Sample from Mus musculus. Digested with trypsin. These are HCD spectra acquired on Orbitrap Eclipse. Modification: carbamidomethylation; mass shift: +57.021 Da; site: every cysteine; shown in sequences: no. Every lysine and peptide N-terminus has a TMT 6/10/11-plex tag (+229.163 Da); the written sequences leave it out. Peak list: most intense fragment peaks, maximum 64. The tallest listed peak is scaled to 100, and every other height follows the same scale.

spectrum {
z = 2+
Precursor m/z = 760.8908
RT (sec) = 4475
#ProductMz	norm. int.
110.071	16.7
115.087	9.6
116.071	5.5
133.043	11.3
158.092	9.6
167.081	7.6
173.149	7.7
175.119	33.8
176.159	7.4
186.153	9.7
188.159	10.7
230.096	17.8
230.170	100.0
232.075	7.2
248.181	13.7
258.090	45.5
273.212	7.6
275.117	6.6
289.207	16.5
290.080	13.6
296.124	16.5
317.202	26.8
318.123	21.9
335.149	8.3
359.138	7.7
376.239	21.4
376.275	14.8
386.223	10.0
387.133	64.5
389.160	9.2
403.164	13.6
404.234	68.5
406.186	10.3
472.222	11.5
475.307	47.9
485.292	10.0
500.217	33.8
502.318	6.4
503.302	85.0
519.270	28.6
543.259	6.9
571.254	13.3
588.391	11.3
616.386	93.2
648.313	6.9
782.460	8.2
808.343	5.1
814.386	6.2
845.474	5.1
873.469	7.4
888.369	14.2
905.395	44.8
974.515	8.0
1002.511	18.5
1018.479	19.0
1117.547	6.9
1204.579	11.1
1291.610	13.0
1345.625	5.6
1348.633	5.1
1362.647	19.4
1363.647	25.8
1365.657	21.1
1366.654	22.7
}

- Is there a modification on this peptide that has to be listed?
  No, there is none to report.

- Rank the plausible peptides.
  SSVLPCELACR (99%)

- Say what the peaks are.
  133.043 -> C(cam) immonium; 158.092 -> y1-NH3; 175.119 -> y1; 230.096 -> internal-PC-CO; 230.170 -> cleaved tag; 232.075 -> internal-AC; 258.090 -> internal-PC; 289.207 -> a1; 290.080 -> internal-CE; 317.202 -> b1; 318.123 -> y2-NH3; 335.149 -> y2; 376.239 -> a2; 386.223 -> b2-H2O; 387.133 -> internal-PCE; 389.160 -> y3-NH3; 403.164 -> internal-CEL; 404.234 -> b2; 406.186 -> y3; 475.307 -> a3; 485.292 -> b3-H2O; 500.217 -> internal-LPCE; 503.302 -> b3; 519.270 -> y4; 571.254 -> internal-PCELA; 588.391 -> a4; 616.386 -> b4; 648.313 -> y5; 808.343 -> y6; 845.474 -> a6; 873.469 -> b6; 888.369 -> y7-NH3; 905.395 -> y7; 974.515 -> a7; 1002.511 -> b7; 1018.479 -> y8; 1117.547 -> y9; 1204.579 -> y10

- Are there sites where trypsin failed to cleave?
  Missed cleavages: none.

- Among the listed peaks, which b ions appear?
  b1, b2, b3, b4, b6 and b7.

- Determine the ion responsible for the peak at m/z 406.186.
  For m/z 406.186, the assignment is y3: the last 3 residues (ACR), charge 1+.